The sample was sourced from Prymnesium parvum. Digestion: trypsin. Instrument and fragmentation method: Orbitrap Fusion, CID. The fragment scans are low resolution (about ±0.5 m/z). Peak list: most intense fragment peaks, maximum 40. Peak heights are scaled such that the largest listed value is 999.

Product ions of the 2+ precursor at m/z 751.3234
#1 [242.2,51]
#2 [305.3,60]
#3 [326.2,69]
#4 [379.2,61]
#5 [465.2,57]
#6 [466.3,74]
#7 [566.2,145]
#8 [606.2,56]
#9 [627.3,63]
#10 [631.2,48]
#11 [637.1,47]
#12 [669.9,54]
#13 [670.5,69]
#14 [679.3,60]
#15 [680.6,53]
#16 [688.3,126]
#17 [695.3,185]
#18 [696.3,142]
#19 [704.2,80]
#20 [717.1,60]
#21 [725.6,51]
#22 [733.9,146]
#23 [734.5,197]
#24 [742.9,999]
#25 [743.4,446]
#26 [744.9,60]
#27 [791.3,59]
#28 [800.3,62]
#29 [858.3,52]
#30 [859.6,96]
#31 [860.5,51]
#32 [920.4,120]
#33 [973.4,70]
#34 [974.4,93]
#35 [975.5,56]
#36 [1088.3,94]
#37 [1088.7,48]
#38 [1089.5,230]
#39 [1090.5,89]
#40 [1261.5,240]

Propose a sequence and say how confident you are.
QLTADDYETC(cam)SAK, confident

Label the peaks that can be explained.
242.2: b2; 305.3: y3; 326.2: b3-NH3; 465.2: y4; 566.2: y5; 627.3: b6-NH3; 695.3: y6; 858.3: y7; 973.4: y8; 1088.3: y9

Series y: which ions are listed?
y3, y4, y5, y6, y7, y8 and y9.

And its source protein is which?
Phosphoribosyltransferase domain-containing protein (AB1Y20_018511, A0AB34JNW0), residues 112 to 124.